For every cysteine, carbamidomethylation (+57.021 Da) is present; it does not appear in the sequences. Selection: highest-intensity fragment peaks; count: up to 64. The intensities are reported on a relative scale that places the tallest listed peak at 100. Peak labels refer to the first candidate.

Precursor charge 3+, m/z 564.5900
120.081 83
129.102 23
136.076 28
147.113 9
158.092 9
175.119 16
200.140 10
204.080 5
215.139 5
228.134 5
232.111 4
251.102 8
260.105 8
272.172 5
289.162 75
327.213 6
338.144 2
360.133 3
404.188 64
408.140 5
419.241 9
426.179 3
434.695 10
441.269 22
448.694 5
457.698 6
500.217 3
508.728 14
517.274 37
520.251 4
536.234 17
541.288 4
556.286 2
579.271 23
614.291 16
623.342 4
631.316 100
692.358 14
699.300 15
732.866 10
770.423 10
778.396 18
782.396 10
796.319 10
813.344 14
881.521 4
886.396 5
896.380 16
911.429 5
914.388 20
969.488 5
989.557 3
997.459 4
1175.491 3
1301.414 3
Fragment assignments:
ion	m/z
y1 +R	175.119
y3 +GG	289.162
y4 +D	404.188
y5 +I	517.274
y6 +N	631.316
b4	536.234
b5 +Y	699.300
b6 +N	813.344
b7 +T	914.388
b7^2	457.698
b9 +FN	1175.491
y1-NH3	158.092
y6-NH3	614.291
b4-NH3^2	260.105
b6-NH3	796.319
b7-H2O	896.380
b7-H2O^2	448.694
a7	886.396
int. NI-CO	200.140
int. NI	228.134
int. YED	408.140
imm. F	120.081
imm. Y	136.076
Shortlist: {"KYEDYNTFNIDGGR": "90%"}
Modified residues: none
Calculated monoisotopic mass: 1690.7587 Da
Observed mass: 1690.748 Da

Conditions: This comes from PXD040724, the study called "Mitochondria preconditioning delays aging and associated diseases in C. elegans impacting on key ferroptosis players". Organism: Caenorhabditis elegans. The digest was prepared with trypsin. The peptides were measured on Q Exactive.